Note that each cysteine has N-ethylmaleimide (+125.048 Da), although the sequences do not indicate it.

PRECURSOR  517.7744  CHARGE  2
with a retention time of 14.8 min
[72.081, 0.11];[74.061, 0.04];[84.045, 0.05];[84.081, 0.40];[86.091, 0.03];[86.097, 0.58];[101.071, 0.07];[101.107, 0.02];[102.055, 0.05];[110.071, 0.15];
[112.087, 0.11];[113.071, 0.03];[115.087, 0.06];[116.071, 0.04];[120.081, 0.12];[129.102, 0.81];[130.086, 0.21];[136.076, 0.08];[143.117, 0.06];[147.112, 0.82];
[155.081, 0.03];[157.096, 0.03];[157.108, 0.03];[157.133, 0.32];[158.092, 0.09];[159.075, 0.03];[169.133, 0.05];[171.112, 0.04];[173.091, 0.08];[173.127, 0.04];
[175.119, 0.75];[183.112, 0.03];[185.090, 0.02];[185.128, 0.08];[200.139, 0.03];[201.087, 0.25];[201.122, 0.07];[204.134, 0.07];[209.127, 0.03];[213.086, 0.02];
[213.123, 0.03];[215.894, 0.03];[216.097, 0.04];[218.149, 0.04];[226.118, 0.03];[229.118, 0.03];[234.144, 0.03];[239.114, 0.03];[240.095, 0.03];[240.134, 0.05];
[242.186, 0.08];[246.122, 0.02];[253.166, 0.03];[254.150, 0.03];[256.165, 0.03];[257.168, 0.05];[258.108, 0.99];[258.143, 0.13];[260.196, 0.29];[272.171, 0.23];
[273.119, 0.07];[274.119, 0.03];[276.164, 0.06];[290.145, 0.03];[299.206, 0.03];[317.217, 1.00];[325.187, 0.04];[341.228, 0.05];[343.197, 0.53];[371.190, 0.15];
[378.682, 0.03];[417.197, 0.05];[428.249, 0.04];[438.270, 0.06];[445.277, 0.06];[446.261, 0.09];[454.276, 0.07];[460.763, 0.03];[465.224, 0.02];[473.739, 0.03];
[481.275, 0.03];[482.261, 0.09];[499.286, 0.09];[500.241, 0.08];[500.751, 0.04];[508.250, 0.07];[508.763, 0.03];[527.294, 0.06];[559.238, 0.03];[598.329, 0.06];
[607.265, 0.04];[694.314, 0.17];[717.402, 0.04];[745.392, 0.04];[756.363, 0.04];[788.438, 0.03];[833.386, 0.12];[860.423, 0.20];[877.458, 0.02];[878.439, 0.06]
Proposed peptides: {"AIRGEAFDR": 0.99}
Modifications: none
Theoretical neutral mass: 1033.5305 Da
Precursor mass error: +3.6 ppm
Explained intensity: 35%
Cleavages seen: 6 of 8
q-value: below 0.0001
Observed mass: 1033.534 Da
Assignments: 84.045 is immonium E-H2O | 86.097 is immonium L/I | 102.055 is immonium E | 112.087 is immonium R-NH3 | 120.081 is immonium F | 157.108 is y1-H2O+ | 157.133 is a2+ | 158.092 is y1-NH3+ | 175.119 is y1+ | 185.128 is b2+ | 240.095 is int(GEA-H2O) | 258.108 is int(GEA) | 273.119 is y2-NH3+ | 290.145 is y2+ | 341.228 is b3+ | 417.197 is y7-NH3++ | 473.739 is y8-NH3++ | 508.250 is y4+ | 508.763 is parent-H2O++ | 527.294 is b5+ | 598.329 is b6+ | 694.314 is y6+ | 717.402 is a7+ | 745.392 is b7+ | 833.386 is y7-NH3+ | 860.423 is b8+

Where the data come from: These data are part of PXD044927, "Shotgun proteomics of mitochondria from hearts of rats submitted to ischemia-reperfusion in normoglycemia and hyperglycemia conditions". Taxonomy: Rattus norvegicus. The proteins were cleaved with trypsin. Source instrument: Q Exactive HF.